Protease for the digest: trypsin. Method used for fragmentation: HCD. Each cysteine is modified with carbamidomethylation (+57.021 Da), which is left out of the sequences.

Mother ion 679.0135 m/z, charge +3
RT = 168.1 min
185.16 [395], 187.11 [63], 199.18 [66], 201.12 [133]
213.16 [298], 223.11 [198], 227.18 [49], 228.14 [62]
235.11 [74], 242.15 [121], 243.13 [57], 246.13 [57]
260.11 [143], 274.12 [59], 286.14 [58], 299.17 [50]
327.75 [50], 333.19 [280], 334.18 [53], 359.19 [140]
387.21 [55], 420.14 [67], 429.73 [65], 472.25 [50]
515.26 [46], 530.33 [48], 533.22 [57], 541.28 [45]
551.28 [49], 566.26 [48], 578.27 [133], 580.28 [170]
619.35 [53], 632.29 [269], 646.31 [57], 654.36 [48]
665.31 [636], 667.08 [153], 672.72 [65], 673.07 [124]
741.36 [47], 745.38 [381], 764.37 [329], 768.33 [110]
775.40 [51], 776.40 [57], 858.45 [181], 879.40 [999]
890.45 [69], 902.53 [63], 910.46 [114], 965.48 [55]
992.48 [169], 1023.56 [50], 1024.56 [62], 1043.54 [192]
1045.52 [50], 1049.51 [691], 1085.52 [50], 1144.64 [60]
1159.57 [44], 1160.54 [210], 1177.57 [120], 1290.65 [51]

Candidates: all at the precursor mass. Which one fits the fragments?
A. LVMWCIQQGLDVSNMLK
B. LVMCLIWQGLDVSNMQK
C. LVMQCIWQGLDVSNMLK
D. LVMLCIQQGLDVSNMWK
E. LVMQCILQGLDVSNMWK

E fits best.

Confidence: secure
Annotation:
185.16 → a2
187.11 → int. VS
199.18 → int. IL-CO
213.16 → b2
227.18 → int. IL
242.15 → int. LQ
246.13 → int. CI-CO
260.11 → int. MQ
274.12 → int. CI
286.14 → int. GLD
299.17 → int. LQG
333.19 → y2
387.21 → int. CIL
420.14 → int. MQC
472.25 → b4
533.22 → int. MQCI
578.27 → y4
580.28 → y10-H2O++
632.29 → b5
665.31 → y5
745.38 → b6
764.37 → y6
858.45 → b7
879.40 → y7
992.48 → y8
1043.54 → b9
1049.51 → y9
1160.54 → y10-NH3
1177.57 → y10
1290.65 → y11